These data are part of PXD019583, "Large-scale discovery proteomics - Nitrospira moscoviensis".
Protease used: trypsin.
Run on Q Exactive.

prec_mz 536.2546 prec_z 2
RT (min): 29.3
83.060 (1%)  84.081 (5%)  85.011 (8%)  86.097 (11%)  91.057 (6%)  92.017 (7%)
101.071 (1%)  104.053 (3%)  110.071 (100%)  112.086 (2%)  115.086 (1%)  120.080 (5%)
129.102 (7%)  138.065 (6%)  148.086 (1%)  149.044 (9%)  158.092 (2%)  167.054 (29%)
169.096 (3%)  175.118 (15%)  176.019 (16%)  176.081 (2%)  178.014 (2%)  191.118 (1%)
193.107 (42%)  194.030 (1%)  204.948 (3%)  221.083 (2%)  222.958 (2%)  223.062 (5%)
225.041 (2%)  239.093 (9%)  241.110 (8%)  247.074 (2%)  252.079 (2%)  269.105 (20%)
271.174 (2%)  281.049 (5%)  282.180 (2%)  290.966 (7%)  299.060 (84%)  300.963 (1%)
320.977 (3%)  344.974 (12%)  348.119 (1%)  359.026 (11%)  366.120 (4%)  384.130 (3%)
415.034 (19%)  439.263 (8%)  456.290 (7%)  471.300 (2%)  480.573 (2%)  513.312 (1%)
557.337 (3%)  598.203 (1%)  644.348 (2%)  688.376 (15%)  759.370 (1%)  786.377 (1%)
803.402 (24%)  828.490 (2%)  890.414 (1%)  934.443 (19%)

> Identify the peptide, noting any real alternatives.
HMDMTPALR, very high

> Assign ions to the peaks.
86.097 → imm(L/I)
104.053 → imm(M)
110.071 → imm(H)
112.086 → imm(R-NH3)
158.092 → y1-NH3
169.096 → int PA
175.118 → y1
241.110 → a2
247.074 → int MD
269.105 → b2
271.174 → y2-NH3
282.180 → int PAL
348.119 → int DMT
366.120 → b3-H2O
384.130 → b3
439.263 → y4-NH3
456.290 → y4
557.337 → y5
598.203 → b5-H2O
688.376 → y6
786.377 → y7-NH3
803.402 → y7
934.443 → y8

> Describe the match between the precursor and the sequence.
Since the calculated m/z is 536.2573, the error works out to -5.1 ppm.